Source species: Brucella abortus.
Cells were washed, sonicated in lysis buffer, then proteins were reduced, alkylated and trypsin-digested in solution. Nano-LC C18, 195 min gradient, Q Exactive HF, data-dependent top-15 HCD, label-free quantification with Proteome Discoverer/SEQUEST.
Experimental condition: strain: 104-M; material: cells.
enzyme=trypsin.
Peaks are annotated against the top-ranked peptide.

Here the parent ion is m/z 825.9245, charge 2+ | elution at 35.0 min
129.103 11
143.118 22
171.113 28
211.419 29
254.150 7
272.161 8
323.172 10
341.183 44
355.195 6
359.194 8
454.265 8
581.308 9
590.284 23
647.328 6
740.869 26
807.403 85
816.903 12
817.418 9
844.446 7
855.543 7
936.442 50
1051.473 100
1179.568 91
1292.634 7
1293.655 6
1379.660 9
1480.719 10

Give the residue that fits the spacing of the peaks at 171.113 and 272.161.
For a gap of 101.048, the match is threonine (T), with residue mass 101.048.

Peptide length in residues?
15 residues in total.

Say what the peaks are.
y5: 581.31
y7 +PE: 807.40
y8 +E: 936.44
y9 +D: 1051.47
y10 +K: 1179.57
y10++: 590.28
y11 +I: 1292.63
y13 +TS: 1480.72
y13++: 740.87
b2 +AV: 171.11
b3 +T: 272.16
b4 +S: 359.19
b8: 844.45
b3-H2O: 254.15
b4-H2O: 341.18
b5-H2O: 454.27
a2: 143.12
p-NH3++: 817.42

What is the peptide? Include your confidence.
AVTSIKDEPETASFR
Match probability: 99%
Also possible: nothing close

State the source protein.
Cyclic beta 1-2 glucan synthetase (BruAb1_0108, Q57FR0), residues 1185 to 1199.

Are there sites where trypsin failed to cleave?
Total missed: 1 (after K6).

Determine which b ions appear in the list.
b2, b3, b4 and b8.

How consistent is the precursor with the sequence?
The mass error is +5.1 ppm, as the calculated m/z is 825.9203.